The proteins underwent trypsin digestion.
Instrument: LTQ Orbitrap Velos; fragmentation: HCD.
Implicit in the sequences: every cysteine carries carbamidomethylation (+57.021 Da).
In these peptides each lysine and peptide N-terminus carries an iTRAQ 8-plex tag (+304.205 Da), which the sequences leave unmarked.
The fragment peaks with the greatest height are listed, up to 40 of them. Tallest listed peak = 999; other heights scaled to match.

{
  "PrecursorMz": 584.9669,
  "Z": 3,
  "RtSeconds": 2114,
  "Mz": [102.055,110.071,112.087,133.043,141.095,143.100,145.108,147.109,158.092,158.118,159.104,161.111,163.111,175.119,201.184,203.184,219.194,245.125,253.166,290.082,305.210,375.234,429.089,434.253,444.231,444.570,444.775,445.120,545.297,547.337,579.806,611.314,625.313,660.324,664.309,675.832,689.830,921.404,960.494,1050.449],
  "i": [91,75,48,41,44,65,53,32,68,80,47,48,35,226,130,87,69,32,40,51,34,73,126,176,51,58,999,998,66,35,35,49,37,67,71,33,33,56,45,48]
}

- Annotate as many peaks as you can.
  y1 (175.119), y3 (375.234), y5 (664.309), y8 (921.404), y9 (1050.449), y11++ (660.324), b1 (434.253), b2 (547.337), b7++ (545.297), b8++ (625.313), b9++ (689.830), y1-NH3 (158.092), y2-NH3 (245.125), Imm-E (102.055), Imm-R-NH3 (112.087), Imm-C(cam) (133.043), cleaved tag (305.210)

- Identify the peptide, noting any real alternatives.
  ELREGAECELSR [99%]